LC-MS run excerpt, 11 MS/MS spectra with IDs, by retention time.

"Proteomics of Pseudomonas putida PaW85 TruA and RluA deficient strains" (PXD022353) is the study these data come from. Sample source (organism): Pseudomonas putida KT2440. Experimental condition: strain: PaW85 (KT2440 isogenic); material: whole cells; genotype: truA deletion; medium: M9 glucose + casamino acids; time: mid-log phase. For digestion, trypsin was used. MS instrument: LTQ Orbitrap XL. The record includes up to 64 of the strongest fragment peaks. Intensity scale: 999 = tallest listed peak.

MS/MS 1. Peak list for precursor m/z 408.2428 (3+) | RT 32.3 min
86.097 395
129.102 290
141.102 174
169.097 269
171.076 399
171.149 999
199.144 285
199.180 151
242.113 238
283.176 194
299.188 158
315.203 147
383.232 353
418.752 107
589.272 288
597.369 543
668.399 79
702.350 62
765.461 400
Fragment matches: [(315.203, "y3 +PAK"), (597.369, "y6 +PGK"), (299.188, "y6++"), (668.399, "y7 +A"), (765.461, "y8 +P"), (383.232, "y8++"), (418.752, "y9++ +A"), (199.144, "b2 +VV"), (129.102, "y1-H2O"), (171.149, "a2"), (141.102, "internal-AP-CO"), (169.097, "internal-AP"), (283.176, "internal-PGK")]
Hits:
* VVSTAPAPGKPAK - firm

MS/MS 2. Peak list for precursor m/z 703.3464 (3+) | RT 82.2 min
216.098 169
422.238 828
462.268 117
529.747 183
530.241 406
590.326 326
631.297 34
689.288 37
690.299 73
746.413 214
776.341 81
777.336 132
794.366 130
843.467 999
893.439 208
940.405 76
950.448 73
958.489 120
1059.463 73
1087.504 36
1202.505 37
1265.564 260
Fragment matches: [(462.268, "y4"), (590.326, "y5 +Q"), (746.413, "y7 +GV"), (843.467, "y8 +P"), (422.238, "y8++"), (958.489, "y9 +D"), (631.297, "b6"), (794.366, "b7 +Y"), (893.439, "b8 +V"), (950.448, "b9 +G"), (1265.564, "b12 +AED"), (777.336, "b7-NH3"), (216.098, "internal-QS")]
Hits:
* KSTGQEYVGAEDPGVQSVTR - good

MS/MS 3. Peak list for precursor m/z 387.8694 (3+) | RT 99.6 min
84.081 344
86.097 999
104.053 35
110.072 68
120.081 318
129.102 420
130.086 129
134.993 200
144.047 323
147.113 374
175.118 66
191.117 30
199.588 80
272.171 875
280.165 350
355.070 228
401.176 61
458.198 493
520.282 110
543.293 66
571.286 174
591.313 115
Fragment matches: [(147.113, "y1 +K"), (520.282, "y4 +MLE"), (591.313, "y5 +A"), (401.176, "b3 +RED"), (458.198, "b4 +G"), (571.286, "b5 +L"), (129.102, "y1-H2O"), (130.086, "y1-NH3"), (84.081, "immonium K-NH3"), (86.097, "immonium L/I"), (104.053, "immonium M")]
Hits:
* REDGLAMLEK - firm

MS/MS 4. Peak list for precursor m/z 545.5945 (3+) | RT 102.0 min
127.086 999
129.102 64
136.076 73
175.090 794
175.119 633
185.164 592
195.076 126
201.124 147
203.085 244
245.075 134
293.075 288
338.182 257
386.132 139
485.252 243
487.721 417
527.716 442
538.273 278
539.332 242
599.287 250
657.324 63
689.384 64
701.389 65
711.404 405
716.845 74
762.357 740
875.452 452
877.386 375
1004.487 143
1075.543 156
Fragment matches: [(175.119, "y1 +R"), (689.384, "y6"), (875.452, "y8 +GE"), (1004.487, "y9 +E"), (1075.543, "y10 +A"), (538.273, "y10++"), (716.845, "y13++ +EDI"), (203.085, "b2 +AM"), (175.090, "a2")]
Hits:
* AMEDIAEGEGDLTKR - good

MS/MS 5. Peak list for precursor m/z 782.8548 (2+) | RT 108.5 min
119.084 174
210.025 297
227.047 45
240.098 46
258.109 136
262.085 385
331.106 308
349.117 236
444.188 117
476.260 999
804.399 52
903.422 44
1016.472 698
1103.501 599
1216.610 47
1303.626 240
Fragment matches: [(476.260, "y4"), (804.399, "y7 +VND"), (1016.472, "y9 +PD"), (1103.501, "y10 +S"), (1303.626, "y12 +SI"), (262.085, "b2 +TC(cam)"), (349.117, "b3 +S"), (331.106, "b3-H2O"), (444.188, "b4-H2O")]
Hits:
* TC(cam)SISPDVNDPGFR - good

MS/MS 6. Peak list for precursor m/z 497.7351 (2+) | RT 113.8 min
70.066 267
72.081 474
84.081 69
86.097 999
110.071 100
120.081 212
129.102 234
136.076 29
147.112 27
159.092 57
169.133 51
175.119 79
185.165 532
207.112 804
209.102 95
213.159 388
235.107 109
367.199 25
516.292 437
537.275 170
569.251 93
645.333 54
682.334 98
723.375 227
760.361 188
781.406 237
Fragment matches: [(175.119, "y1 +R"), (516.292, "y4 +PPF"), (645.333, "y5 +E"), (760.361, "y6 +D"), (235.107, "b2 +SF"), (207.112, "a2"), (70.066, "immonium P"), (120.081, "immonium F")]
Hits:
* SFDEPPFR - firm

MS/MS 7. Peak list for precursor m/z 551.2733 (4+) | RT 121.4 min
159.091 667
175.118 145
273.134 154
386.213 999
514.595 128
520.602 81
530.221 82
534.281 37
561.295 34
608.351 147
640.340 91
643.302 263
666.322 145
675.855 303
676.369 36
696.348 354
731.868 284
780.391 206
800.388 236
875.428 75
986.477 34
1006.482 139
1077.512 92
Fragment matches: [(175.118, "y1 +R"), (386.213, "y3 +PN"), (696.348, "y11++"), (731.868, "y12++ +A"), (780.391, "y13++ +P"), (520.602, "y13+++"), (530.221, "b5"), (643.302, "b6 +I")]
Hits:
* NDKDGIPATVERIEYDPNR - good

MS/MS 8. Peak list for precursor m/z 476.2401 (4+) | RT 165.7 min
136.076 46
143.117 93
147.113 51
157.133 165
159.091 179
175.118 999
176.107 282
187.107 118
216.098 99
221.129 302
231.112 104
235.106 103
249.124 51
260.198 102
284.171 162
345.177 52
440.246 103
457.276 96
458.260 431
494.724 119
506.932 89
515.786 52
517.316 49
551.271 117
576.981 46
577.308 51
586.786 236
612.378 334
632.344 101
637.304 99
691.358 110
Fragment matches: [(147.113, "y1 +K"), (284.171, "y2 +H"), (494.724, "y7++"), (551.271, "y8++ +I"), (586.786, "y9++ +A"), (637.304, "y10++ +T"), (143.117, "a2")]
Hits:
* LGVMDLTAIC(cam)LC(cam)RDHK - good

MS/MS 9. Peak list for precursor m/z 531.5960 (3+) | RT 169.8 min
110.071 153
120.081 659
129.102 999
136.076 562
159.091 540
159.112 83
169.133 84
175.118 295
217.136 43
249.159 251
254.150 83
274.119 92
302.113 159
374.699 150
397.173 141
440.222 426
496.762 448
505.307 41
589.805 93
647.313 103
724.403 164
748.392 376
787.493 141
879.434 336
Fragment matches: [(175.118, "y1 +R"), (505.307, "y4 +TTK"), (748.392, "y6 +NE"), (374.699, "y6++"), (879.434, "y7 +M"), (440.222, "y7++"), (496.762, "y8++ +L"), (589.805, "y9++ +W"), (647.313, "y10++ +D"), (397.173, "b4-H2O"), (274.119, "internal-DW-CO"), (302.113, "internal-DW"), (159.091, "immonium W")]
Hits:
* EGLDWLMNETTKR - firm

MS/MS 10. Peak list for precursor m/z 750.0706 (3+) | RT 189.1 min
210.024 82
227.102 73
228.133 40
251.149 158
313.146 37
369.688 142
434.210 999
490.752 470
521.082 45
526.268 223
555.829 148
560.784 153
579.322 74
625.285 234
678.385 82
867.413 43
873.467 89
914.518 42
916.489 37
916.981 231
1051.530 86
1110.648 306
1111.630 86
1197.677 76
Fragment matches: [(914.518, "y7"), (1110.648, "y9 +PV"), (555.829, "y9++"), (1197.677, "y10 +S"), (625.285, "b5"), (313.146, "b5++"), (369.688, "b6++ +I"), (867.413, "b7 +E"), (434.210, "b7++"), (490.752, "b8++ +L"), (1051.530, "b9 +A"), (526.268, "b9++"), (560.784, "b10-H2O++"), (251.149, "internal-HI")]
Hits:
* ERMAHIELASPVAHIWFLK - good

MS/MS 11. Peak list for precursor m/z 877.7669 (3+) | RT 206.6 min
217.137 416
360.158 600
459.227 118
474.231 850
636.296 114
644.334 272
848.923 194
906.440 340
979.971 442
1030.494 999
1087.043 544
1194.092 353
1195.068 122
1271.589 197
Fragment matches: [(848.923, "y14++"), (906.440, "y15++ +D"), (979.971, "y16++ +F"), (1030.494, "y17++ +T"), (1087.043, "y18++ +L"), (1194.092, "y20++ +DV"), (360.158, "b3 +MID"), (459.227, "b4 +V"), (217.137, "a2")]
Hits:
* MIDVLTFDQQTDEELARPPAWR - good